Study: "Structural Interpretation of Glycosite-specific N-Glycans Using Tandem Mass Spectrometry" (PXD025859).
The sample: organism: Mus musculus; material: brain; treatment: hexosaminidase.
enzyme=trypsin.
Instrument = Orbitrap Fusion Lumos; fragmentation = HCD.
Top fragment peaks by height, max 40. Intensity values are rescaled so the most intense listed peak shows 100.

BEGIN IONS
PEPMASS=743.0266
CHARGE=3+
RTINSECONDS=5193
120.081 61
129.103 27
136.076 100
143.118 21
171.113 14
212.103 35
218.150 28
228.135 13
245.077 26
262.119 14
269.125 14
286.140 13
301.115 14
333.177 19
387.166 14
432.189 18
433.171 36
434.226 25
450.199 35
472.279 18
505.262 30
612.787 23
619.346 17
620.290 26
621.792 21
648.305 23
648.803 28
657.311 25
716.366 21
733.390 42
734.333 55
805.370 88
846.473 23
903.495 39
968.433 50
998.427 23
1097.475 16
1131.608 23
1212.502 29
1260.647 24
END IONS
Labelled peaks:
ion	m/z
y(4)	450.199
b(11)^2+	621.792
b(12)^2+	657.311
y(4)-18	432.189
y(4)-17	433.171
y(9)-17	968.433
b(2)-18	212.103
b(9)-17	998.427
b(11)-18^2+	612.787
b(12)-18^2+	648.305
b(12)-17^2+	648.803
int. PNG	269.125
immonium F	120.081
immonium Y	136.076
Leading candidate: QTFIGHESDINAVAFFPNGY
Chance of being right: 0.60
Not ruled out: another sequence or form (0.40)